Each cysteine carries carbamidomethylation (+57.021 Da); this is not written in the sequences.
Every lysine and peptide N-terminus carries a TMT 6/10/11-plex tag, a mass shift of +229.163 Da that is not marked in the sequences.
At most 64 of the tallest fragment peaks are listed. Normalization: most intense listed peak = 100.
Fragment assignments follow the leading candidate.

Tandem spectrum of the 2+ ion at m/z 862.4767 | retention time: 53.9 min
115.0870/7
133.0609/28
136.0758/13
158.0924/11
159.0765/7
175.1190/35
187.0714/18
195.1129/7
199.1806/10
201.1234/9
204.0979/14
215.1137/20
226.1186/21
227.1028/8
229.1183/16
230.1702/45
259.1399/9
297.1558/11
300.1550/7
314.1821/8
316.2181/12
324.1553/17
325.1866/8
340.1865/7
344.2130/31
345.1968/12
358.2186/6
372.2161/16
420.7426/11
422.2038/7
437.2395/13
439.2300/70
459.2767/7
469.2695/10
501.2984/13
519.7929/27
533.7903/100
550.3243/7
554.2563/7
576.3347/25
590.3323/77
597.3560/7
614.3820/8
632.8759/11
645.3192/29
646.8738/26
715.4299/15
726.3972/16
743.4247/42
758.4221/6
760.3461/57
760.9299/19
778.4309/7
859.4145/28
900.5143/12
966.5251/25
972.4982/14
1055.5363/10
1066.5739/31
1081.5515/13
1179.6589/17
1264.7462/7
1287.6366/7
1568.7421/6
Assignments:
* 133.0609 = y1 +N
* 204.0979 = y2 +A
* 345.1968 = b1 +D
* 501.2984 = b2 +R
* 614.3820 = b3 +L
* 743.4247 = b4 +E
* 469.2695 = b6^2 +PP
* 1066.5739 = b7 +E
* 533.7903 = b7^2
* 1179.6589 = b8 +L
* 590.3323 = b8^2
* 646.8738 = b9^2 +I
* 760.9299 = b11^2 +LD
* 187.0714 = y2-NH3
* 597.3560 = b3-NH3
* 726.3972 = b4-NH3
* 715.4299 = a4
* 300.1550 = int. LDA
* 324.1553 = int. EPP
* 340.1865 = int. LEP
* 437.2395 = int. LEPP
* 550.3243 = int. PPELI
* 230.1702 = cleaved tag
Peptide candidates:
- DRLEPPELILDAN, probability 0.99
PTMs: only the fixed ones | Precursor mass error: +1.9 ppm | Share of listed intensity explained: 45% | Backbone bonds with an ion: 10 of 12 | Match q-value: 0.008 | Species: Mus musculus | Peptide ends: one end was not made by the enzyme | Order not shown by the fragments: L10-D11

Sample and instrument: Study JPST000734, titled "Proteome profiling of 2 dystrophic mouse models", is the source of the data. Sample: Mus musculus. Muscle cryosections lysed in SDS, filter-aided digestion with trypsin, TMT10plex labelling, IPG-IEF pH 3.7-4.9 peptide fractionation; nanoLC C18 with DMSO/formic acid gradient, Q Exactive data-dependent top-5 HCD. Experimental condition: strain: C57BL/6 background; material: tibialis anterior muscle; health: mixed: healthy and Duchenne muscular dystrophy models; multiplexed genotypes: wild type, mdx, mdx52 (3 mice each); fraction: IEF fraction 07. Proteins were digested with trypsin. Acquired on Q Exactive with HCD.